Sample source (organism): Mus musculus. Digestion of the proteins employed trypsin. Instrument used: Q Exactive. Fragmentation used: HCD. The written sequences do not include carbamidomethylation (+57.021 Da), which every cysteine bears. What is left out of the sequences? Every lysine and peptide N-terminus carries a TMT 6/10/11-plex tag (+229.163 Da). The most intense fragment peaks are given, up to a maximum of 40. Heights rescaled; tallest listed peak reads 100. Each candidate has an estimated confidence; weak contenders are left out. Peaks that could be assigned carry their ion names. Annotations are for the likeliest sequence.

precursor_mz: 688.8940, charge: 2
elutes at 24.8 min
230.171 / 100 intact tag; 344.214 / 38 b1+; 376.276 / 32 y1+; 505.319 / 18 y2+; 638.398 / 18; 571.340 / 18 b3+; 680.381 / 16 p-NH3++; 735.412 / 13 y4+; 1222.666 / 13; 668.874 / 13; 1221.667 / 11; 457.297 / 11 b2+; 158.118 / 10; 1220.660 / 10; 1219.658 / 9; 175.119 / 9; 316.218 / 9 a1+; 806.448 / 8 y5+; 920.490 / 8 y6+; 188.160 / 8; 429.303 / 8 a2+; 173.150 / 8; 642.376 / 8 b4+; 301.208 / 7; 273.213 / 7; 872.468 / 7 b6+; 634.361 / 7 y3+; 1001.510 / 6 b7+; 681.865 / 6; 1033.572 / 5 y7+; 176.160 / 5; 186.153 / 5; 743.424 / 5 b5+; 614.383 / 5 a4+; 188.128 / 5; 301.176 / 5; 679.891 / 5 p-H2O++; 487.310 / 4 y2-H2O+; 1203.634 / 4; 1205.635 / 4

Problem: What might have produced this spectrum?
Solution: NLNATEEK (very high, 99%)

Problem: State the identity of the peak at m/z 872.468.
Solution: What appears at m/z 872.468 is b6+, namely the first 6 residues (NLNATE), charge 1+.

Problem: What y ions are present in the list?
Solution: y1, y2, y3, y4, y5, y6 and y7.

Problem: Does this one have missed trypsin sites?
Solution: No missed sites.

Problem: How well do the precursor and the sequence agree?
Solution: The error is +1.6 ppm, given a calculated m/z of 688.8929.